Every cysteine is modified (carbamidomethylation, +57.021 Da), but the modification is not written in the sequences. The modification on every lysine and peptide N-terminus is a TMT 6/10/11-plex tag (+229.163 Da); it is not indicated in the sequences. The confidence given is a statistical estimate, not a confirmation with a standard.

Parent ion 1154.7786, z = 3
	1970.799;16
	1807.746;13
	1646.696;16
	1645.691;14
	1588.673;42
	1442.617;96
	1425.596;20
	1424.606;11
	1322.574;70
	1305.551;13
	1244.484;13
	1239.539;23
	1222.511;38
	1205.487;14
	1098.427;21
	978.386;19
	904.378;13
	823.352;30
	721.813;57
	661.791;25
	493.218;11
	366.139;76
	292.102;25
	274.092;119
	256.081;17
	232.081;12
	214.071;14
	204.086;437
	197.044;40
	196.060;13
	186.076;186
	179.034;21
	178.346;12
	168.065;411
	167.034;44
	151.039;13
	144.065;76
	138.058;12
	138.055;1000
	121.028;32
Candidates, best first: no peptide assigned
Precursor neutral mass: 3461.314 Da

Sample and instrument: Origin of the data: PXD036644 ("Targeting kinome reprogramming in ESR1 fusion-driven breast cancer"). Species in the dataset: Homo sapiens and Mus musculus. Cryo-pulverized tumors lysed in 8M urea, LysC/trypsin digested, TMT11 labelled, high-pH RP fractionated (96 to 25 fractions); Fe-NTA phosphopeptide enrichment; Easy-nLC 1200 with Orbitrap Fusion Lumos, HCD. Recorded for this sample: material: patient-derived xenograft tumor; clinical group: ER-positive breast cancer; fraction: 04. Proteins were subjected to digestion with trypsin. Peptides were fragmented with HCD.